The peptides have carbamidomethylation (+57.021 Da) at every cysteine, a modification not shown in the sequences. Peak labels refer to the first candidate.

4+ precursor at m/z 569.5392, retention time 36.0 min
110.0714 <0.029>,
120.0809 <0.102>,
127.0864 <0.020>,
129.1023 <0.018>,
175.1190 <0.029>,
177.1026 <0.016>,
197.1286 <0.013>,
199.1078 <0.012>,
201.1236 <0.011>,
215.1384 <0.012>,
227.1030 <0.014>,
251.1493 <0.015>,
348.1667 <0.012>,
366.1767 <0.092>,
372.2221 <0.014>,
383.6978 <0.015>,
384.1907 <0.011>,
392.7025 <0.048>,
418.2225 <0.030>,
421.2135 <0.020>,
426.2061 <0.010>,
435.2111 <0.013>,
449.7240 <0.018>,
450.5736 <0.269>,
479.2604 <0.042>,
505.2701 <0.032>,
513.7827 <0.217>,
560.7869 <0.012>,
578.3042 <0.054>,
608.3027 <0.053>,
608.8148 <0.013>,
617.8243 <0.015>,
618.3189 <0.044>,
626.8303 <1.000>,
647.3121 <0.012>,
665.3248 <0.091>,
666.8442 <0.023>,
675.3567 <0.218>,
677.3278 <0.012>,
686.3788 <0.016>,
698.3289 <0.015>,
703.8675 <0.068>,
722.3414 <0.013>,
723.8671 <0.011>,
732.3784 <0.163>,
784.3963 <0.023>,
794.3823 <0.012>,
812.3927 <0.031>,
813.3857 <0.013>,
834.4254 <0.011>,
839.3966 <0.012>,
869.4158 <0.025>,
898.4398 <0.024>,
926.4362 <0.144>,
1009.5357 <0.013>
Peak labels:
175.12 → y1 +R
686.38 → y5
513.78 → y8++ +PSR
578.30 → y9++ +E
626.83 → y10++ +P
418.22 → y10+++
675.36 → y11++ +P
450.57 → y11+++
703.87 → y12++ +G
732.38 → y13++ +G
834.43 → y15++ +GF
366.18 → b3 +DLH
479.26 → b4 +L
608.30 → b5 +E
665.32 → b6 +G
812.39 → b7 +F
869.42 → b8 +G
435.21 → b8++
926.44 → b9 +G
1009.54 → y8-NH3
505.27 → y8-NH3++
617.82 → y10-H2O++
618.32 → y10-NH3++
666.84 → y11-NH3++
723.87 → y13-NH3++
348.17 → b3-H2O
647.31 → b6-H2O
794.38 → b7-H2O
426.21 → b8-H2O++
201.12 → a2
784.40 → a7
898.44 → a9
199.11 → PE-CO internal
227.10 → PE internal
251.15 → LH internal
110.07 → immonium H
120.08 → immonium F
Likeliest peptide: DLHLEGFGGPPEPSRHFQVR
Confidence in the match: near certain, 99%
Mods: none
Molecular formula: C102H151N31O29
Monoisotopic mass: 2274.1294 Da
Share of listed intensity explained: 91%

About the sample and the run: Recorded for this sample: run type: standard. Which fragmentation method? HCD. The sample consists of synthetic peptides.